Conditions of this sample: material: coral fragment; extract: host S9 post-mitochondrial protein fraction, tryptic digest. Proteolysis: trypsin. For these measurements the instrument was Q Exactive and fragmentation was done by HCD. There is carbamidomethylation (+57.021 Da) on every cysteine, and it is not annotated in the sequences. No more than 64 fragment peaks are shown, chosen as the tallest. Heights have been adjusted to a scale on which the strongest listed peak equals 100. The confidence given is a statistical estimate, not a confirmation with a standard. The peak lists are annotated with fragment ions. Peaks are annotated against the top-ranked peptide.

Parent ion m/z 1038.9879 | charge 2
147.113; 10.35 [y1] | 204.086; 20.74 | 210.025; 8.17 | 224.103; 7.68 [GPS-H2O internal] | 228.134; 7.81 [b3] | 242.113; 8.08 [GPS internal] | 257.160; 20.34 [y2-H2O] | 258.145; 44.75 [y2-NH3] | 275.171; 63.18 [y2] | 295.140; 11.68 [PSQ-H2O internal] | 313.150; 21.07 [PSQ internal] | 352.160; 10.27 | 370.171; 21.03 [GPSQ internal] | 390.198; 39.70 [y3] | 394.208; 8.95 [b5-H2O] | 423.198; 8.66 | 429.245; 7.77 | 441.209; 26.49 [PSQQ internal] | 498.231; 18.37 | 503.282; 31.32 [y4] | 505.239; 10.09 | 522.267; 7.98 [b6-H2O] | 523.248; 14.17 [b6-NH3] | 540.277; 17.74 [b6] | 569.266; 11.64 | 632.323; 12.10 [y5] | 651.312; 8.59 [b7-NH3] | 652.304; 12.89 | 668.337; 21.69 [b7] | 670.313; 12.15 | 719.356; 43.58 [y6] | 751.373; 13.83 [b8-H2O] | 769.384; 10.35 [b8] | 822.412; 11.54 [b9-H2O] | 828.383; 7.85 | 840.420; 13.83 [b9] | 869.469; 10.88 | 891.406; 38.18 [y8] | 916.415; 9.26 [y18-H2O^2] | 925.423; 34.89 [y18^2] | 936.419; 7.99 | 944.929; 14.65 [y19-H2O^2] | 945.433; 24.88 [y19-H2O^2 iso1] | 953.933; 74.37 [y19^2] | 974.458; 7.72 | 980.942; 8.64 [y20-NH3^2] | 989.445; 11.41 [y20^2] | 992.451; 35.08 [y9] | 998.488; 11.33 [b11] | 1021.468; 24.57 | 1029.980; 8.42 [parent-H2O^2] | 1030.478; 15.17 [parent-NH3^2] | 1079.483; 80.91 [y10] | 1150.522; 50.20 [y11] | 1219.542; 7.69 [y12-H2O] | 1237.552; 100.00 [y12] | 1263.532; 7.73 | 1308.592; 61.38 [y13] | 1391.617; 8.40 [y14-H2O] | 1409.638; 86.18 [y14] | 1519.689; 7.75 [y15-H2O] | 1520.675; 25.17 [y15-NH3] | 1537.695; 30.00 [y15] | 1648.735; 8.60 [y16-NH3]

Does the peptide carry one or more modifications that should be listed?
No modification to report.

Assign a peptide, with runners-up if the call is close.
VAGPSQQTASASTGDSELDQK
Chance of being right: 0.99

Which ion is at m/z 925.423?
You are looking at y18^2 at m/z 925.423, which corresponds to the last 18 residues (PSQQTASASTGDSELDQK), charge 2+.

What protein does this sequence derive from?
Uncharacterized protein (PLOB_00022478, A0ABN8RP23), residues 13 to 33.